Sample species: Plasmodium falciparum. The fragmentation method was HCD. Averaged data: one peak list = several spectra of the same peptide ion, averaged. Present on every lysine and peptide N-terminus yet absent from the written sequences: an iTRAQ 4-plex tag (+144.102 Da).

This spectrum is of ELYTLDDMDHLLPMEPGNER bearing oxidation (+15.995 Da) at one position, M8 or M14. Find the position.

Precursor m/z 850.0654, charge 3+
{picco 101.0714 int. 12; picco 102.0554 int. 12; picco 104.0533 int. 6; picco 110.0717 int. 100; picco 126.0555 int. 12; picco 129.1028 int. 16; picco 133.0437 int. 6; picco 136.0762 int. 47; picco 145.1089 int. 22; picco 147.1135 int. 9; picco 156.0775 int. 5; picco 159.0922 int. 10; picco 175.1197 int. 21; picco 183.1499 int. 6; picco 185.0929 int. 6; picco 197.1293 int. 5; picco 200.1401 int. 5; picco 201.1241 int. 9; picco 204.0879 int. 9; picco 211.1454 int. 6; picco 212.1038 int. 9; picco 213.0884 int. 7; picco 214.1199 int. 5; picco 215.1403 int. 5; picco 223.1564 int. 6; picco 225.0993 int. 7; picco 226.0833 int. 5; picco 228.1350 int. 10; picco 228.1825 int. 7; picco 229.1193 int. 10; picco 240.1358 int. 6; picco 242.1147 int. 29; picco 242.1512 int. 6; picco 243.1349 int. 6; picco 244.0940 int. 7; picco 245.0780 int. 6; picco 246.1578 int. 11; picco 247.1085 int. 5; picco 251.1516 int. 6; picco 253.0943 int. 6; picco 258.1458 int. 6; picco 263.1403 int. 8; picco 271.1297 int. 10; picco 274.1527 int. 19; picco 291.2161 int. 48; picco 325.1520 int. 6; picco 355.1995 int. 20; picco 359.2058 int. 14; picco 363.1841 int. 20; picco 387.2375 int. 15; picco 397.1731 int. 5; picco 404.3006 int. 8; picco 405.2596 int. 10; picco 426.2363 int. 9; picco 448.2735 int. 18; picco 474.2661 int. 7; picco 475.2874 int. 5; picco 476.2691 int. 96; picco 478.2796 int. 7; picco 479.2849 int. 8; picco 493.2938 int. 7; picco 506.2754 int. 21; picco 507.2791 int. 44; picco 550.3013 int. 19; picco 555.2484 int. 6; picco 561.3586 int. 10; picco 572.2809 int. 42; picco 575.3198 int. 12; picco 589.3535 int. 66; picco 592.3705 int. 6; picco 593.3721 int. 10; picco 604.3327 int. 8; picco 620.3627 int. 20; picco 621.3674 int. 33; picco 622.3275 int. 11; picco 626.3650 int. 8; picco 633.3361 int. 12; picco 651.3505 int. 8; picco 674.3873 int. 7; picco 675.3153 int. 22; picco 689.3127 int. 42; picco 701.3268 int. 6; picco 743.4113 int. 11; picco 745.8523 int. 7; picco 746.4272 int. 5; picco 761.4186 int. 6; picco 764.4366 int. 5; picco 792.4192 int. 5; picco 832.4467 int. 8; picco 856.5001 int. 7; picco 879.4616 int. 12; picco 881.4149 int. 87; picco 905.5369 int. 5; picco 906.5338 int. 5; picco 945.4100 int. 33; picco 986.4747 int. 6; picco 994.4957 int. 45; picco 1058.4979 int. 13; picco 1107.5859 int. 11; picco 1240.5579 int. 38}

Assigned site M14: ELYTLDDMDHLLPM(+15.99)EPGNER. b10 2+ at 689.3127, y8 at 945.4100 and b9 at 1240.5579 can be explained by M14 but not by M8.

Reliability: confident, 99%
Matched peaks: 102.0554 Imm-E | 104.0533 Imm-M | 110.0717 Imm-H | 136.0762 Imm-Y | 145.1089 intact tag | 175.1197 y1 | 246.1578 a1 | 274.1527 b1 | 387.2375 b2 | 550.3013 b3 | 572.2809 y5 | 633.3361 b4-H2O | 651.3505 b4 | 689.3127 b10 2+ | 701.3268 y6 | 745.8523 b11 2+ | 746.4272 b5-H2O | 764.4366 b5 | 879.4616 b6 | 881.4149 y8-CH4SO | 945.4100 y8 | 994.4957 b7 | 1058.4979 y9 | 1107.5859 y10-CH4SO | 1240.5579 b9